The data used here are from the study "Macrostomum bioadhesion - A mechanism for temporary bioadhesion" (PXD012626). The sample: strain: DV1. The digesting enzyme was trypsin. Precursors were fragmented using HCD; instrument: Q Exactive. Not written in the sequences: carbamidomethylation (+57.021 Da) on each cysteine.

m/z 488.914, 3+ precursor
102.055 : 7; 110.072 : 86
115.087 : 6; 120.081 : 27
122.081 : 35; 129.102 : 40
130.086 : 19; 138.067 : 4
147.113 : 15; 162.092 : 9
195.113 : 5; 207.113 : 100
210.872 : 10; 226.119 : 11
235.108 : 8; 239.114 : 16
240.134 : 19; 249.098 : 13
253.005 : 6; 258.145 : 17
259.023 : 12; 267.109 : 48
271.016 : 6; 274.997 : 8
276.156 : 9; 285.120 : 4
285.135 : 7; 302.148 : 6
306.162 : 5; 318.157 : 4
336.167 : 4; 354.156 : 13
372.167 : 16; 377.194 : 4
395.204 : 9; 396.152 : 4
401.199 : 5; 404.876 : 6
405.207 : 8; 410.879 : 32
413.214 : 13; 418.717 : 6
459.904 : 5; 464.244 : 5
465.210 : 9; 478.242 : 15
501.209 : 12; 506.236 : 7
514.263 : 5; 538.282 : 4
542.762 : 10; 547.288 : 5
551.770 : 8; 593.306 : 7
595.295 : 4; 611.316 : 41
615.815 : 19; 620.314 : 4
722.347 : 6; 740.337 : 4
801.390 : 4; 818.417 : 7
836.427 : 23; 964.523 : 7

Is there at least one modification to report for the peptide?
No, none.

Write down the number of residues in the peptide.
The peptide is 12 residues long.

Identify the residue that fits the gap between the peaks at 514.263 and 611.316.
Observed 97.053, residue mass 97.053, matched to proline (P).

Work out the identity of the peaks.
| m/z | ion |
|---|---|
| 147.113 | y1 |
| 276.156 | y2 |
| 413.214 | y3 |
| 207.113 | y3^2 |
| 514.263 | y4 |
| 611.316 | y5 |
| 306.162 | y5^2 |
| 836.427 | y7 |
| 418.717 | y7^2 |
| 964.523 | y8 |
| 547.288 | y9^2 |
| 615.815 | y10^2 |
| 410.879 | y10^3 |
| 459.904 | y11^3 |
| 235.108 | b2 |
| 372.167 | b3 |
| 501.209 | b4 |
| 595.295 | b10^2 |
| 129.102 | y1-H2O |
| 130.086 | y1-NH3 |
| 258.145 | y2-H2O |
| 395.204 | y3-H2O |
| 593.306 | y5-H2O |
| 722.347 | y6-NH3 |
| 818.417 | y7-H2O |
| 538.282 | y9-H2O^2 |
| 354.156 | b3-H2O |
| 226.119 | PQ internal |
| 239.114 | TH internal |
| 249.098 | HE-H2O internal |
| 267.109 | HE internal |
| 285.135 | FH internal |
| 318.157 | PTH-H2O internal |
| 336.167 | PTH internal |
| 465.210 | PTHE internal |
| 102.055 | imm. E |
| 110.072 | imm. H |
| 120.081 | imm. F |

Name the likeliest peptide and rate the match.
SFHEKPQPTHEK (firm)